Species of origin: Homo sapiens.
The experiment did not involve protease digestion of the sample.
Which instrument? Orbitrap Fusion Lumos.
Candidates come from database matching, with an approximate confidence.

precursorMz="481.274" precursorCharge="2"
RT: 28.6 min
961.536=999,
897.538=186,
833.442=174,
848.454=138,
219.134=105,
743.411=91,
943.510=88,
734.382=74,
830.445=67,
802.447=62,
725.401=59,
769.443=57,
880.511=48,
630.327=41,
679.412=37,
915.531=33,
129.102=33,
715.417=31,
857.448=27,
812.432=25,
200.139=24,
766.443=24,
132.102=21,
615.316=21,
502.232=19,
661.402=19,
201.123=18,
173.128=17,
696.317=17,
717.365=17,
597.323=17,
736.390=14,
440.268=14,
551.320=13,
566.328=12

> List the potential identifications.
  KPM(+15.99)EKISL (0.99)

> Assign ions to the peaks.
  132.102 y1
  201.123 y2-H2O
  219.134 y2
  502.232 b4
  566.328 b5-CH4SO
  615.316 int PM(+15.99)EKI
  630.327 b5
  679.412 b6-CH4SO
  715.417 a6
  725.401 b6-H2O
  736.390 y6
  743.411 b6
  766.443 b7-CH4SO
  769.443 y7-CH4SO
  802.447 a7
  812.432 b7-H2O
  830.445 b7
  833.442 y7
  961.536 parent